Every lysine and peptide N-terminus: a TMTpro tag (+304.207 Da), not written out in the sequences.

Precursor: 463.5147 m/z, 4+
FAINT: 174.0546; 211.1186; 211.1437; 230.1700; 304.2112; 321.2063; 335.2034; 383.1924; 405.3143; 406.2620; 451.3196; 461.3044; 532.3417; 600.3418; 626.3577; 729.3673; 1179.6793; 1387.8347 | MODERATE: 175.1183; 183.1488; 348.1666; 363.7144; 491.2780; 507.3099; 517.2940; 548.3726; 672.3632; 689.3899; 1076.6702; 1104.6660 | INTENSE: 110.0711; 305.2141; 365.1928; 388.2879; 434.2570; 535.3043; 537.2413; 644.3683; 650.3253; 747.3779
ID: ETHKPLGDW(kyn)R (strong, 90%)
Modified residues: oxidation to kynurenine on W9
Molecular formula: C70[13C]14H133N19[15N]4O23
Error: +0.1 ppm
Bonds covered: 8 of 9
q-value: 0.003
Protein: Delta-1-pyrroline-5-carboxylate dehydrogenase, mitochondrial (Aldh4a1, Q8CHT0)
Location: 548-557
Protein's organism: Mus musculus
Precursor neutral mass: 1850.030 Da
Residues the ladder does not order: G7-D8
Annotated peaks: H immonium at 110.0711, y(1) at 175.1183, internal PL-CO at 183.1488, internal PL at 211.1437, intact tag at 305.2141, y(2)-NH3 at 348.1666, y(2) at 365.1928, internal PLGD at 383.1924, a(1) at 406.2620, b(1) at 434.2570, a(2) at 507.3099, b(2)-H2O at 517.2940, b(2) at 535.3043, y(4) at 537.2413, a(3) at 644.3683, y(5) at 650.3253, b(3) at 672.3632, y(6)-H2O at 729.3673, y(6) at 747.3779, a(4) at 1076.6702, b(4) at 1104.6660, y(7) at 1179.6793

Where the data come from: Biological source: Mus musculus. Proteolytic enzyme: trypsin. Instrument | Orbitrap Fusion Lumos.